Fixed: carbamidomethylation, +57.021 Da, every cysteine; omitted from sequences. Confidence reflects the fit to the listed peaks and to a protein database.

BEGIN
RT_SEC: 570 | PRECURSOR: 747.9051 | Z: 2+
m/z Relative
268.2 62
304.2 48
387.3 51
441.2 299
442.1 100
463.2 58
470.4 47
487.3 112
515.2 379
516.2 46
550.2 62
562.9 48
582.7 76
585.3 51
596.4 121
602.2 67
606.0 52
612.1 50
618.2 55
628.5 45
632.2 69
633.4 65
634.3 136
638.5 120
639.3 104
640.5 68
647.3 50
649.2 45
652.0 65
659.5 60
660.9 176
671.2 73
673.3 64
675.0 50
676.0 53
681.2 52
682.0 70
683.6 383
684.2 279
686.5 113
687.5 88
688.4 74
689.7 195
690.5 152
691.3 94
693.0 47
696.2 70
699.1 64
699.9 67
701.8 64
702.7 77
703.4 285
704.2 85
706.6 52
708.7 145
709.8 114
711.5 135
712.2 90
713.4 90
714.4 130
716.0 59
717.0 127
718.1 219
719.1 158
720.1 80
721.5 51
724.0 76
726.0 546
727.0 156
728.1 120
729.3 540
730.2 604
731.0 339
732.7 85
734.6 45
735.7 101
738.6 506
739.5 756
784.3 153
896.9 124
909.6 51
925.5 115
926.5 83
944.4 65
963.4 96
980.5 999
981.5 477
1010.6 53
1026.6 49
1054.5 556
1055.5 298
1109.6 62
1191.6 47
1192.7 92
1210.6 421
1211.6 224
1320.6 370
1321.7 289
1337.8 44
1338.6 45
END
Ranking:
- KRTEPVTLEHER | confident
PTMs: none
Calculated mass: 1493.7950 Da
Matched intensity: 40%
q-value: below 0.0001
Source protein: Lysophosphatidylserine lipase ABHD12 (Abhd12, Q99LR1)
Organism: Mus musculus
Measured neutral mass: 1493.796 Da
Marked peaks:
mz,ion
268.2,b2-NH3
304.2,y2
441.2,y3
442.1,y3 M+1
487.3,a4
515.2,b4
516.2,b4 M+1
596.4,b10 2+
660.9,b11 2+
711.5,b6
738.6,p-H2O 2+
784.3,y6
925.5,b8
926.5,b8 M+1
980.5,y8
981.5,y8 M+1
1054.5,b9
1055.5,b9 M+1
1109.6,y9
1191.6,b10
1210.6,y10
1211.6,y10 M+1
1320.6,b11
1321.7,b11 M+1

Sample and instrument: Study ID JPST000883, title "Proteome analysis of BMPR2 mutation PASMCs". Organism(s): Mus musculus. Sample conditions: material: pulmonary artery smooth muscle cells; genotype: BMPR2 mutant, PERK conditional knockout; treatment: hypoxia. Proteins were digested with trypsin. The peptides were measured on Orbitrap Fusion ETD. Fragment tolerance: 0.5 m/z.